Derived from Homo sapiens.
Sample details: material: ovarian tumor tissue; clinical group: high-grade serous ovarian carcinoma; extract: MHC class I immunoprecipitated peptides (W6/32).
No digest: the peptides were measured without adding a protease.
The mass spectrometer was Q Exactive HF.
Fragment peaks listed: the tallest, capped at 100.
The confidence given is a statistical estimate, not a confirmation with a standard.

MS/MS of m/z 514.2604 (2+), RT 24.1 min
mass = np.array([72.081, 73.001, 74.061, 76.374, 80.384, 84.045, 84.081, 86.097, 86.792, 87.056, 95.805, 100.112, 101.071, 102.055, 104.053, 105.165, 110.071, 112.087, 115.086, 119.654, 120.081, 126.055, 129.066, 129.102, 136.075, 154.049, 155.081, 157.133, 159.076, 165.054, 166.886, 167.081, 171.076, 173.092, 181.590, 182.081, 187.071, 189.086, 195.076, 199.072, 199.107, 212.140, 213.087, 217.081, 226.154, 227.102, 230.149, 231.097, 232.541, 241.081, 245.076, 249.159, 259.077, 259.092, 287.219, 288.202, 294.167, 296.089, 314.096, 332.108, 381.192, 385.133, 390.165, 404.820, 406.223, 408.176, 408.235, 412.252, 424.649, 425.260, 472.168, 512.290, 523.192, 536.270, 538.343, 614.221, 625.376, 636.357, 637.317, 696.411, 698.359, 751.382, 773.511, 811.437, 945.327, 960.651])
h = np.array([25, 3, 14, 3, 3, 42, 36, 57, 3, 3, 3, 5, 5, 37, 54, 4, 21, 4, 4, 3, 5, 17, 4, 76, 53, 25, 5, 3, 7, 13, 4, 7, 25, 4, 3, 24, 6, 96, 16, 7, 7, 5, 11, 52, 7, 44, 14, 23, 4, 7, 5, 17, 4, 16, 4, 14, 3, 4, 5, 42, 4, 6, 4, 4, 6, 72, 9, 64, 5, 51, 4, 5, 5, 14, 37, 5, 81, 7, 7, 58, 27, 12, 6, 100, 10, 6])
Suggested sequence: SEDASIHRL, high, 99%
PTMs: none
Mass error: -3.1 ppm
Bond coverage: 6 of 8
Protein: Pre-mRNA-splicing factor ATP-dependent RNA helicase PRP16 (DHX38, Q92620)
Residues: 5-13
Species: Homo sapiens
Precursor neutral mass: 1026.506 Da
Stretches of unproven order: S1-E2, R8-L9
Labelled peaks:
811.437  y(7)
189.086  a(2)
625.376  y(5)
696.411  y(6)
86.097  L/I immonium
217.081  b(2)
425.260  y(3)
84.045  E-H2O immonium
332.108  b(3)
538.343  y(4)
102.055  E immonium
110.071  H immonium
288.202  y(2)
408.235  y(3)-NH3
199.072  b(2)-H2O
385.133  b(4)-H2O
406.223  y(7)++
314.096  b(3)-H2O
472.168  b(5)-H2O
112.087  R-NH3 immonium